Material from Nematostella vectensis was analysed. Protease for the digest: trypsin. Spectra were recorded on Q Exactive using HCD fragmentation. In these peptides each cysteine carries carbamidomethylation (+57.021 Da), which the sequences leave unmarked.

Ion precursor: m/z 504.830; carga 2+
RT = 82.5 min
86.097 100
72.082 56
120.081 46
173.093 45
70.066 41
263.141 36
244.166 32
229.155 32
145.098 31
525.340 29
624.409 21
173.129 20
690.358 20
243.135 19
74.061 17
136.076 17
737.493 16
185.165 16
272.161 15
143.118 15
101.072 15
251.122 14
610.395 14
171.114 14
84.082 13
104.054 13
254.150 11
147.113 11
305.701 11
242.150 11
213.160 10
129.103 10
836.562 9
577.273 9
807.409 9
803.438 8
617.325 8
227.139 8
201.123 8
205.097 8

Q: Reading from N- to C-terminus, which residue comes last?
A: Lysine, i.e. K.

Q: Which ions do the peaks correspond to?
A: 147.113 (y1 +K), 244.166 (y2 +P), 525.340 (y5 +PAL), 624.409 (y6 +V), 737.493 (y7 +I), 836.562 (y8 +V), 173.093 (b2 +TA), 272.161 (b3 +V), 129.103 (y1-H2O), 227.139 (y2-NH3), 254.150 (b3-H2O), 74.061 (a1), 145.098 (a2), 143.118 (int. AV-CO), 171.114 (int. AV), 185.165 (int. VI-CO), 213.160 (int. VI), 70.066 (P immonium), 72.082 (V immonium), 84.082 (K-NH3 immonium), 86.097 (L/I immonium)

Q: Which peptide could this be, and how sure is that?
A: TAVIVPALPK [high]

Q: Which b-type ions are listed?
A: b2 and b3.

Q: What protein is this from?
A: Acyl-CoA synthetase short-chain family member 3, mitochondrial (NEMVEDRAFT_v1g158601, A7RH51), residues 629 to 638.